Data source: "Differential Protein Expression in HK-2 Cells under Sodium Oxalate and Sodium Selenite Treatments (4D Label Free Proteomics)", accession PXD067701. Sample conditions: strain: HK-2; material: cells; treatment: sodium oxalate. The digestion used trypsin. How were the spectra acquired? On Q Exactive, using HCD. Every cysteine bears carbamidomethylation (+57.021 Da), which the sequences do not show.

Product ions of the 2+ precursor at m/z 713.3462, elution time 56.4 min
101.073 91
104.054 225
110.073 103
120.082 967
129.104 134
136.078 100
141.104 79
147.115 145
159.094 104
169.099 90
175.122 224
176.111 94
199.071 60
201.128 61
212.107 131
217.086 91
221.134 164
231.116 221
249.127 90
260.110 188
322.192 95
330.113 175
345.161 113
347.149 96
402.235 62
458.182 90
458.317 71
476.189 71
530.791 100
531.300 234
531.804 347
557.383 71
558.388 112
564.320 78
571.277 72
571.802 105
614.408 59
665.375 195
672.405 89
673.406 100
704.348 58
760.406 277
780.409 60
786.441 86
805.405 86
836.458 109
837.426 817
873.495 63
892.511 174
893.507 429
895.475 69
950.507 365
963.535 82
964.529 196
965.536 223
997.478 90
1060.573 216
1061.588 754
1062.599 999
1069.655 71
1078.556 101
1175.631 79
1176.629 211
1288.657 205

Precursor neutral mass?
(m/z − 1.00728) × 2 = 1424.678 Da.

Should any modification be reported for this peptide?
None.

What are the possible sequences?
1. ESMQIGDTIEFR | 99%

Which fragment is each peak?
Q immonium at 101.073, M immonium at 104.054, F immonium at 120.082, y1+ at 175.122, b2-H2O+ at 199.071, b2+ at 217.086, y2+ at 322.192, b3-H2O+ at 330.113, b4-H2O+ at 458.182, b4+ at 476.189, y9-H2O++ at 530.791, y4+ at 564.320, y5+ at 665.375, precursor-H2O++ at 704.348, y6+ at 780.409, y7+ at 837.426, y8+ at 950.507, y9-H2O+ at 1060.573, y9+ at 1078.556

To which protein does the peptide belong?
NADH-cytochrome b5 reductase 3 (CYB5R3, P00387), residues 132 to 143.

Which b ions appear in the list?
b2 and b4.

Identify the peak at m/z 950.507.
The ion at m/z 950.507 is y8+, corresponding to the last 8 residues (IGDTIEFR), charge 1+.

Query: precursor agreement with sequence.
Calc. m/z 713.3376, error +12.1 ppm.